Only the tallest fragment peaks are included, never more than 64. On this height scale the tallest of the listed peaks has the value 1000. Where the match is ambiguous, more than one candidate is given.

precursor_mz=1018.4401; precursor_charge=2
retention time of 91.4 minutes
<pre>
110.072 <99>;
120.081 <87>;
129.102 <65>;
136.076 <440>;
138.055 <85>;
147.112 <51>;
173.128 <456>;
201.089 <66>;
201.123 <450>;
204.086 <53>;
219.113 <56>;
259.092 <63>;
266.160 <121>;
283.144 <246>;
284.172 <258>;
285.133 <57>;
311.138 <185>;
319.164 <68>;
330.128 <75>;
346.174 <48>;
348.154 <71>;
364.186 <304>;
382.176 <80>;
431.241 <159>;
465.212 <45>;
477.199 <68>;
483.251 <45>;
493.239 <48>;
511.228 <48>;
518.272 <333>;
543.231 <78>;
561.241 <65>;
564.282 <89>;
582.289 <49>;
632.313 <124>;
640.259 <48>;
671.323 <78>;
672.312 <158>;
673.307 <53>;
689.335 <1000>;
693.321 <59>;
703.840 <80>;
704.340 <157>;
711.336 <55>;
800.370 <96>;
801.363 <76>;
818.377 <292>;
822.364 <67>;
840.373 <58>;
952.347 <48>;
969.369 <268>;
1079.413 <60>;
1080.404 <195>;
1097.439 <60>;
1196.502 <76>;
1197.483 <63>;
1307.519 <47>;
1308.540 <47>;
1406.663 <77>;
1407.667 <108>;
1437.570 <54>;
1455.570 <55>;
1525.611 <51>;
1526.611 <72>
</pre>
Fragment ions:
y6: 689.335
a2: 173.128
b2: 201.123
Y immonium: 136.076
y4: 518.272
b3: 364.186
y7: 818.377
y8: 969.369
y2: 284.172
int(YF-CO): 283.144
y9-NH3: 1080.404
int(YF): 311.138
y3: 431.241
y6-NH3: 672.312
y5: 632.313
y2-H2O: 266.160
H immonium: 110.072
y7-H2O: 800.370
b5-H2O: 564.282
F immonium: 120.081
int(YFA): 382.176
y6-H2O: 671.323
y7-NH3: 801.363
y10: 1196.502
int(AEE): 330.128
y13 M+1: 1526.611
int(FAE): 348.154
int(FAEE): 477.199
b7-H2O: 822.364
y1-H2O: 129.102
int(EE): 259.092
y9-H2O: 1079.413
y9: 1097.439
b6-H2O: 693.321
b7: 840.373
int(FH): 285.133
int(FA): 219.113
b6: 711.336
y12-NH3: 1437.570
y13: 1525.611
y1: 147.112
b5: 582.289
b4-H2O: 493.239
b3-H2O: 346.174
y8-NH3: 952.347
y11-H2O: 1307.519
Proposed peptide: TVYFAEEVQC[Trioxidation]EGNSFHK
Match confidence: very likely, 90%
Chemical formula: C88H126N22O32S
Monoisotopic mass: 2034.8629 Da
Mass error: +1.3 ppm
Matched intensity: 85%
Protein: Cysteine and glycine-rich protein 1 (Csrp1, P97315)
Taxon: Mus musculus

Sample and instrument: The sample comes from Mus musculus. Sample conditions: genotype: wild type; material: bladder; extract: integral membrane fraction (carbonate-extracted); time: adult. Protease for the digest: trypsin.